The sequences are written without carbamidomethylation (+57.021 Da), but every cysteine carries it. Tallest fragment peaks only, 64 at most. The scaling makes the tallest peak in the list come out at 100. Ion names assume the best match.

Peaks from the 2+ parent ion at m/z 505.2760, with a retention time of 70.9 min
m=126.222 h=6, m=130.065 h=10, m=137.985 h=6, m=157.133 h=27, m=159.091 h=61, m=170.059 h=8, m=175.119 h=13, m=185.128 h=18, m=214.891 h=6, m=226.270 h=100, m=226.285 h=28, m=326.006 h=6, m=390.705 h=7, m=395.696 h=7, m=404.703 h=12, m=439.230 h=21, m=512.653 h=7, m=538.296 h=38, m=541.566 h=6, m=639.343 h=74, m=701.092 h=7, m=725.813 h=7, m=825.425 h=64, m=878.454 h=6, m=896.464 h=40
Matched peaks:
157.133	a2
159.091	imm(W)
175.119	y1
185.128	b2
404.703	y6-NH3²⁺
439.230	y3
538.296	y4
639.343	y5
825.425	y6
878.454	y7-H2O
896.464	y7
Call: LAWTVTYR
Estimated probability: 0.99
Modifications: none
Monoisotopic mass: 1008.5393 Da
Matched intensity: 64%
Bonds covered: 6 of 7

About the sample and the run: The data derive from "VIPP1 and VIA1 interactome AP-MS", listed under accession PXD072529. Species in the dataset: Synechocystis sp. PCC 6803 and Chlamydomonas reinhardtii. Sample details: extract: co-immunoprecipitation eluate, in-gel trypsin digest. Digestion enzyme: trypsin. The fragments were produced by HCD.